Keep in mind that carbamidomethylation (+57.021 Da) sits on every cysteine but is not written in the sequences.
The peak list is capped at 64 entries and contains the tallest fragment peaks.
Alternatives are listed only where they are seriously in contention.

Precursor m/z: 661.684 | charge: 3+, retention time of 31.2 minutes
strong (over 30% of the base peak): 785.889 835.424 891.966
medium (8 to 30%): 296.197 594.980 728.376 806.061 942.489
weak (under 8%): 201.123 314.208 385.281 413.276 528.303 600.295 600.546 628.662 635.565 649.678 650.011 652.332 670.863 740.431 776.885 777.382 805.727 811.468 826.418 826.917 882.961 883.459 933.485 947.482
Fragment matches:
201.123,b2
296.197,b3-H2O
314.208,b3
385.281,a4
413.276,b4
528.303,b5
594.980,y16 3+
628.662,y17 3+
670.863,y12 2+
728.376,y13 2+
740.431,y6
776.885,y14-H2O 2+
777.382,y14-NH3 2+
785.889,y14 2+
811.468,y7
826.418,y15-H2O 2+
826.917,y15-NH3 2+
835.424,y15 2+
882.961,y16-H2O 2+
883.459,y16-NH3 2+
891.966,y16 2+
933.485,y17-H2O 2+
942.489,y17 2+
Putative peptide: VTIVDDNSNTIAHTLIEK
How sure: highly likely
Modifications: none | Intensity explained: 92% | Cleavages seen: 8 of 17 | Observed mass: 1982.030 Da | Order not shown by the fragments: N7-I11, H13-K18

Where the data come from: Species: Staphylococcus aureus. Live cells labelled with biotinylated probes (2 µM) or DMSO, lysed in RIPA, streptavidin enrichment, on-bead trypsin digestion, C18 cleanup; nanoLC C18 60 min gradient, Orbitrap Exploris 480 DDA Top20; Proteome Discoverer 2.5. Conditions of this sample: strain: USA300 JE2; material: cells; medium: tryptic soy agar with 100 mM MgCl2; time: 24 h growth; extract: streptavidin enrichment of probe-labelled proteins. Digestion protease: trypsin. MS2 fragmentation method: CID.